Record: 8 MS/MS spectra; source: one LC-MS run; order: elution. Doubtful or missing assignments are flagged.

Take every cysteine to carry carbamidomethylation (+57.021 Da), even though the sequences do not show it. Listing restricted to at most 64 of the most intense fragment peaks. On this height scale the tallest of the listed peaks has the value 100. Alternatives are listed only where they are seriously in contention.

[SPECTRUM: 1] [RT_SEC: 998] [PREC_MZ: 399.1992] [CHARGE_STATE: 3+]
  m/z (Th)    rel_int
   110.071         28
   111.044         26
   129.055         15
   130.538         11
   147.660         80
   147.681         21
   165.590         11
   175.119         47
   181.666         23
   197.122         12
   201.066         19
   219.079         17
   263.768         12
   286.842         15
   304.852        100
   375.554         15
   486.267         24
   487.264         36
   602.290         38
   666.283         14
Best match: no reliable match

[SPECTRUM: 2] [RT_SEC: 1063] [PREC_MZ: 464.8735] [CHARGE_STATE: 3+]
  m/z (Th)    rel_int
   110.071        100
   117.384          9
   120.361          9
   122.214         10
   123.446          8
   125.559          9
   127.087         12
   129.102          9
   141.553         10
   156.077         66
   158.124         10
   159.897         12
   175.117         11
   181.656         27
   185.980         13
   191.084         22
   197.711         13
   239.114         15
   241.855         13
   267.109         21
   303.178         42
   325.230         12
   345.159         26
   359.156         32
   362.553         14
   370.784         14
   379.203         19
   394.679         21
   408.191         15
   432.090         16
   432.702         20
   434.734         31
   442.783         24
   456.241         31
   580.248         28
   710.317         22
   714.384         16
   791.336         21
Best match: no peptide assigned

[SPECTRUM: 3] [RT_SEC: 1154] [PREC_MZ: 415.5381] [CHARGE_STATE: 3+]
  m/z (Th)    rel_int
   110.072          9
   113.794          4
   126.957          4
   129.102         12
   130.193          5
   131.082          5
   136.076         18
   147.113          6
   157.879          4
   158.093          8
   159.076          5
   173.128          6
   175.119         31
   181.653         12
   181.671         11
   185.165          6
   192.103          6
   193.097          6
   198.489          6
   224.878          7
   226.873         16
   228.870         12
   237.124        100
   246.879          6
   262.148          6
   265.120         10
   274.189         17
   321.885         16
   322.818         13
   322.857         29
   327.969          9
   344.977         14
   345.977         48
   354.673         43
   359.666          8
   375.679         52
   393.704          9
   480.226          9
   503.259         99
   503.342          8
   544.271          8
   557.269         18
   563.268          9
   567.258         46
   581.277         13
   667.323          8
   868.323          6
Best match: no peptide assigned

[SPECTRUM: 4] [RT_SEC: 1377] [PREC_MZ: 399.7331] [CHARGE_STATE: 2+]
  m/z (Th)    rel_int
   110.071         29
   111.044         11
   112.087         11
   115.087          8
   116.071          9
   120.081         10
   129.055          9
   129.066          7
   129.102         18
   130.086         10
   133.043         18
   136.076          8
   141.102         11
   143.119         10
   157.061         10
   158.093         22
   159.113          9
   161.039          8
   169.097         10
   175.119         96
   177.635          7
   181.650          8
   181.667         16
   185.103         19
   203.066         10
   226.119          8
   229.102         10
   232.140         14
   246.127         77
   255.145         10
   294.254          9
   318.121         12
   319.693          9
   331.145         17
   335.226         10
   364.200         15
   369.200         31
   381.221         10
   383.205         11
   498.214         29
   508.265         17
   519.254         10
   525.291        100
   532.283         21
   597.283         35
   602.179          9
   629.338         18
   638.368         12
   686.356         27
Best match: none found

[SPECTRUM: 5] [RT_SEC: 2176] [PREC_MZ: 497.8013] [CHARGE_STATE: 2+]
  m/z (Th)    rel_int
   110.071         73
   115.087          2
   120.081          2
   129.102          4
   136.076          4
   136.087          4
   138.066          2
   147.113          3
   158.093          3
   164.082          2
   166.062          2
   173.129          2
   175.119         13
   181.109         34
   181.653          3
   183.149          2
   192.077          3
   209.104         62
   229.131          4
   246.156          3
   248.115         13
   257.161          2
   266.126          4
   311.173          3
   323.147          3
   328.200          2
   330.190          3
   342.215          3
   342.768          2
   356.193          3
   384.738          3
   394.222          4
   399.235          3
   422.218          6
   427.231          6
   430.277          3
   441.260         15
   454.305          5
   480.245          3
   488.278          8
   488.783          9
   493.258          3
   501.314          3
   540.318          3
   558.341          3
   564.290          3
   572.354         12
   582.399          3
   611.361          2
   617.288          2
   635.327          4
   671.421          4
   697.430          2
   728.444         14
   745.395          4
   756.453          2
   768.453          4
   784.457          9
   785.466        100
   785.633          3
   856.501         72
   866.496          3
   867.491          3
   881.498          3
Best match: IPSDKPPIK [strong]
Ions assigned:
mz,ion
147.113,y1 +K
454.305,y4 +PPI
582.399,y5 +K
697.430,y6 +D
784.457,y7 +S
441.260,y8^2+ +P
129.102,y1-H2O
183.149,a2
Likely interfering peptide: HAGGVAAAIAR [z=2] - y1 175.119, b2 209.104, y2 246.156, b3 266.126, b4 323.147, b5 422.218, y4 430.277, y5 501.314, b7 564.290, y6 572.354, b8 635.327, y7 671.421, y8 728.444, y9 785.466, y10 856.501

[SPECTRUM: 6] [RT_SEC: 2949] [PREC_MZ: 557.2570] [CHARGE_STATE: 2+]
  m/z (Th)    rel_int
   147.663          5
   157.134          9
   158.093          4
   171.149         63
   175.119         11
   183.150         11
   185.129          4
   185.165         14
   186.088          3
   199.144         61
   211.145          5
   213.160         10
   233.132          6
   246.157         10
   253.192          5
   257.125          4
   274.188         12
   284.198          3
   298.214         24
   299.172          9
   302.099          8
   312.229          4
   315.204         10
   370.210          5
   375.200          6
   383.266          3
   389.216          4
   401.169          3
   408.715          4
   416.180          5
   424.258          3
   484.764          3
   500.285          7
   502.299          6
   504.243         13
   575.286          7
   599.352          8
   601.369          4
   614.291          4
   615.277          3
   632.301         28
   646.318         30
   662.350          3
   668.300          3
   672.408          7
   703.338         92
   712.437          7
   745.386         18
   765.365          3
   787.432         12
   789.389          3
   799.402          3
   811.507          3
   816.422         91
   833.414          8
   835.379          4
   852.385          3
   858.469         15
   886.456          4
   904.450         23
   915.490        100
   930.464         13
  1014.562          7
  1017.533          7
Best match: unidentified
Several fragments fit a peptide of similar m/z: VVVLAQEEAR [z=2] - y1 175.119, b2 199.144, y2 246.157, b3 298.214, y3 375.200, y4 504.243, y5 632.301, y6 703.338, y7 816.422, y8 915.490, y9 1014.562

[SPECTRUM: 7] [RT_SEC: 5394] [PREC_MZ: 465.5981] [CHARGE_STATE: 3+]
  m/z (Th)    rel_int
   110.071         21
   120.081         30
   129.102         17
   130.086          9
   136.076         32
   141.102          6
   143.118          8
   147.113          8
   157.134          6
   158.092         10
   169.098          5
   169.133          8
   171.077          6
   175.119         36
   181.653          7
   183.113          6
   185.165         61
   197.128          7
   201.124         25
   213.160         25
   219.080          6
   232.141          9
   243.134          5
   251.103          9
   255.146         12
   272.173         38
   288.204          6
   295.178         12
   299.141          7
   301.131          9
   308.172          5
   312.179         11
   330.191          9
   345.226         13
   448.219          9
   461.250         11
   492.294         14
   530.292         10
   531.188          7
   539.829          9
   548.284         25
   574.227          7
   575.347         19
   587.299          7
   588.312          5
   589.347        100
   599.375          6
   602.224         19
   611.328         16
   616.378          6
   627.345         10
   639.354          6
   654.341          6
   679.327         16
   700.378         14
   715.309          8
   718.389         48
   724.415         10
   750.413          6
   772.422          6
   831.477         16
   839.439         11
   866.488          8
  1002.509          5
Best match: VPAQQVHIEVFK [weak]
Ions assigned:
mz,ion
147.113,y1 +K
772.422,y6
197.128,b2 +VP
129.102,y1-H2O
130.086,y1-NH3
639.354,y11-H2O^2+
169.133,a2
110.071,imm. H
120.081,imm. F
Likely interfering peptide: VLEPFGIR [z=2] - y1 175.119, b2 213.160, y2 288.204, y3 345.226, y4 492.294, y5 589.347, y6 718.389, y7 831.477

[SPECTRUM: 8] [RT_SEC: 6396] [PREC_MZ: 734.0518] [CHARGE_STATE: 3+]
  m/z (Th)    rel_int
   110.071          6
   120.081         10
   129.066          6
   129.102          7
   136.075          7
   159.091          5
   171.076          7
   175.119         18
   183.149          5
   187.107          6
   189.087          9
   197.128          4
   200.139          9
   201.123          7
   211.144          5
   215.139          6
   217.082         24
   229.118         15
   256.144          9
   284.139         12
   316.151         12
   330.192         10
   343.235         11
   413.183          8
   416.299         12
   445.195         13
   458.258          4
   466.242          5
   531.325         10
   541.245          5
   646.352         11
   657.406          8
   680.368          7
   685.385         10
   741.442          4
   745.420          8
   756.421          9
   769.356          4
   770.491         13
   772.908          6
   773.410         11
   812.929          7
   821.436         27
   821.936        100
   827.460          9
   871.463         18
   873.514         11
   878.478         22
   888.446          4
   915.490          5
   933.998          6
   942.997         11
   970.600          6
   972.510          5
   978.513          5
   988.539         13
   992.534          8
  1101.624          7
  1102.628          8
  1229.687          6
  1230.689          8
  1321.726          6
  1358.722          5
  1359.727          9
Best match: no peptide assigned
Several fragments fit a peptide of similar m/z: TDVELPWEQLDKVDDLKR [z=3] - y1 175.119, b2 217.082, b3 316.151, y3 416.299, b4 445.195, y4 531.325, y5 646.352, y6 745.420, y7 873.514, y8 988.539, y9 1101.624, y10 1229.687, y11 1358.722

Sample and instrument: The biological source of the sample is Mycobacterium tuberculosis H37Rv. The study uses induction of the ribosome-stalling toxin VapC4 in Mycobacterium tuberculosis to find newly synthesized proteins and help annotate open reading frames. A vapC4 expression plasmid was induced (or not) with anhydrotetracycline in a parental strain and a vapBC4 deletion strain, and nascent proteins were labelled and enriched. The proteins were cleaved with trypsin. Spectra from Orbitrap Eclipse.